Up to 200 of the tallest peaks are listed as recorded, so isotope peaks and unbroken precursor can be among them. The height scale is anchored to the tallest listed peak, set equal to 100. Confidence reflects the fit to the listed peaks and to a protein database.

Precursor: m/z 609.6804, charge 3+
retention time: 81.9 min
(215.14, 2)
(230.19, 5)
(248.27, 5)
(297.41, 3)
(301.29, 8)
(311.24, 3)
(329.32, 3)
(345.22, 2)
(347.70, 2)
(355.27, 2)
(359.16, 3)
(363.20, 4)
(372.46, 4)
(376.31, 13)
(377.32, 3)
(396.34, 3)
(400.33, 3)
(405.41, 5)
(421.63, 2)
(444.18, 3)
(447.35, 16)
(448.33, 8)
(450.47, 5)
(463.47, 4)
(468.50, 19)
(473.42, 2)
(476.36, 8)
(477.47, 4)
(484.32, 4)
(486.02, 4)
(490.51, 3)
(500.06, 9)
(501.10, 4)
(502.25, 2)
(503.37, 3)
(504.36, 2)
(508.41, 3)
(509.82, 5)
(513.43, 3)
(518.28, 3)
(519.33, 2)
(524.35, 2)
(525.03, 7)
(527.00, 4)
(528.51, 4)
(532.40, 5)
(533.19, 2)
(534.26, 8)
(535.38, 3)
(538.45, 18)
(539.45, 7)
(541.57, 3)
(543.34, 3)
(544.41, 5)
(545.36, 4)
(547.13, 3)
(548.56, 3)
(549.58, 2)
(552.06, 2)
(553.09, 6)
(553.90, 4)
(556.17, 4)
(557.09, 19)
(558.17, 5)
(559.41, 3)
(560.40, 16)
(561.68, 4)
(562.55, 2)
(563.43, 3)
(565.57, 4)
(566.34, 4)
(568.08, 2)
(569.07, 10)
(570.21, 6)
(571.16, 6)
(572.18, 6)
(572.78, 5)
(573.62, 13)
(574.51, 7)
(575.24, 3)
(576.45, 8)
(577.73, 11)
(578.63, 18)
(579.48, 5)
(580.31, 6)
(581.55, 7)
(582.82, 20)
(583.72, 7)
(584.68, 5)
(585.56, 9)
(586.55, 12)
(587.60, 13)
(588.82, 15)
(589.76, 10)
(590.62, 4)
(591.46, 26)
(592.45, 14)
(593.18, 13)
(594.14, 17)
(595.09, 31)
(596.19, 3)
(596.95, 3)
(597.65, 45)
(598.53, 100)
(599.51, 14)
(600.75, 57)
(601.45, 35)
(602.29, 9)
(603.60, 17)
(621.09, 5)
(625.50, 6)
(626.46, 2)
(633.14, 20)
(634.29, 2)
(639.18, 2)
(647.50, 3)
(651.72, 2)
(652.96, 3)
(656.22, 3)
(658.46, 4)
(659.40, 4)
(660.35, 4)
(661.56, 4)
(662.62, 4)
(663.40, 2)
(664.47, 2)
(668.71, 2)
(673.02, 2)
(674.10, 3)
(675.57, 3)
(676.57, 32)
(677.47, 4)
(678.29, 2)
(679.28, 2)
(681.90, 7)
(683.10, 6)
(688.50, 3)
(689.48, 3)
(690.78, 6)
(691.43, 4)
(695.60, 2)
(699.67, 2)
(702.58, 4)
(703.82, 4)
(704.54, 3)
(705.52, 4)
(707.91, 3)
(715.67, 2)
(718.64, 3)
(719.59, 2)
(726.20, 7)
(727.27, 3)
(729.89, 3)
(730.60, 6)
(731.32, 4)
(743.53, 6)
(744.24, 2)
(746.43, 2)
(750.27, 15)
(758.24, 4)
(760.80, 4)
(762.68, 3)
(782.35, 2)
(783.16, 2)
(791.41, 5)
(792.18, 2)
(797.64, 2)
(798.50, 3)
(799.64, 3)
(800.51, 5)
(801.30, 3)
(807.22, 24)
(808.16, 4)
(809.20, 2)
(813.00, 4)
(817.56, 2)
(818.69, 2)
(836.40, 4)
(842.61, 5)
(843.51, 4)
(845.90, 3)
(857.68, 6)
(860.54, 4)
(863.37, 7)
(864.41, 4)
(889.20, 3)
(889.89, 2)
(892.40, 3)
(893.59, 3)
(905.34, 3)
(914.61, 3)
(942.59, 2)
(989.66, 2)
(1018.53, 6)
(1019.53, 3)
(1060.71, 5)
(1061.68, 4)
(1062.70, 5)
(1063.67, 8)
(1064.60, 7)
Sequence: ITNFSTDIK(+229.16)DSK(+229.16)
Probability correct: 0.99
Other candidates: none
Modifications: a TMT 6/10/11-plex tag on K9 and a TMT 6/10/11-plex tag on K12
Elemental formula: C75[13C]8H137N17[15N]2O26
Monoisotopic mass: 1826.0191 Da
Mass error: +0.1 ppm
Bonds covered: 7 of 11
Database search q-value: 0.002
Protein's organism: Mus musculus
Labelled peaks: 215.14 [b2+] | 376.31 [y1+] | 377.32 [y1+ isotope] | 468.50 [y4++] | 476.36 [b4+] | 538.45 [y10+++] | 560.40 [y3-H2O+] | 582.82 [y6++] | 633.14 [y7++] | 676.57 [y8++] | 750.27 [y9++] | 807.22 [y10++] | 892.40 [b8+]

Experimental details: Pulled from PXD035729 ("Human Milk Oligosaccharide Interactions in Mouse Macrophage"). In terms of species, the sample is from Mus musculus. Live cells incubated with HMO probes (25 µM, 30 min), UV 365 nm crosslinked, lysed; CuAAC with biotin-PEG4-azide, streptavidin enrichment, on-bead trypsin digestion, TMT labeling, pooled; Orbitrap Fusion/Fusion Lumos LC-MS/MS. Conditions of this sample: strain: RAW 264.7; material: macrophage cells; extract: streptavidin enrichment of probe-crosslinked proteins. Protease used: trypsin. Fragmentation was carried out by CID. The fragment scans are low resolution (about ±0.5 m/z).